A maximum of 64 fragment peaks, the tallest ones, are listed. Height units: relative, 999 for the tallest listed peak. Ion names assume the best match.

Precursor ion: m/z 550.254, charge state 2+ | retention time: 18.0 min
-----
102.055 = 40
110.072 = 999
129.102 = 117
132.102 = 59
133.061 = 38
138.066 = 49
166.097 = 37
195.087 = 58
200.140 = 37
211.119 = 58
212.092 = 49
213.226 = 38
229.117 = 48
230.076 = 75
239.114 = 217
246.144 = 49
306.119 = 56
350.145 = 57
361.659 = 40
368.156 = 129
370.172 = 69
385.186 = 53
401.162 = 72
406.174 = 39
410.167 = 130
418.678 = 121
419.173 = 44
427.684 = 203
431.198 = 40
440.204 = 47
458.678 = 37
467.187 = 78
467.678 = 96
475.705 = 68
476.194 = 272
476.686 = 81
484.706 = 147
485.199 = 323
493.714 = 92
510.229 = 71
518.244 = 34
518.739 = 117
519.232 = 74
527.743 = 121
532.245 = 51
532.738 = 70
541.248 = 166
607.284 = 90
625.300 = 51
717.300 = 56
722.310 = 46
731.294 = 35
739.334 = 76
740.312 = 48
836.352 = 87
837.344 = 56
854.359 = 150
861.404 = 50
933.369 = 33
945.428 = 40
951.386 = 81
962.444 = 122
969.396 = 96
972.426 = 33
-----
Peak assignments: 110.072 imm. H; 476.194 b8-NH3++; 239.114 b2; 427.684 b7++; 541.248 precursor-H2O++; 854.359 b7; 484.706 b8++; 368.156 b3; 962.444 y8; 418.678 b7-H2O++; 607.284 b5-H2O; 836.352 b7-H2O; 951.386 b8-NH3; 739.334 b6; 230.076 ND internal; 370.172 b6++; 475.705 b8-H2O++; 132.102 y1; 211.119 a2; 350.145 b3-H2O; 837.344 b7-NH3; 625.300 b5; 861.404 y7; 246.144 y2; 229.117 y2-NH3; 722.310 b6-NH3; 419.173 b7-NH3++; 361.659 b6-NH3++; 431.198 y7++; 945.428 y8-NH3; 102.055 imm. E
Call: HTEKENDNL
How sure: 0.99
Competing matches: -
PTMs: none
Chemical formula: C44H70N14O19
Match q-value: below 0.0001
Protein: Scavenger receptor cysteine-rich type 1 protein M130 (Cd163, Q2VLH6)
Protein positions: 1113-1121
Measured neutral mass: 1098.493 Da

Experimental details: Sample: Mus musculus. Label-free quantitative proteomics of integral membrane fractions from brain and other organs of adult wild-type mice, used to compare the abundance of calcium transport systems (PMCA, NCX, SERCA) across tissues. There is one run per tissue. Sample details: genotype: wild type; material: skeletal muscle; extract: integral membrane fraction (carbonate-extracted); time: adult. The peptides come from proteins digested with trypsin.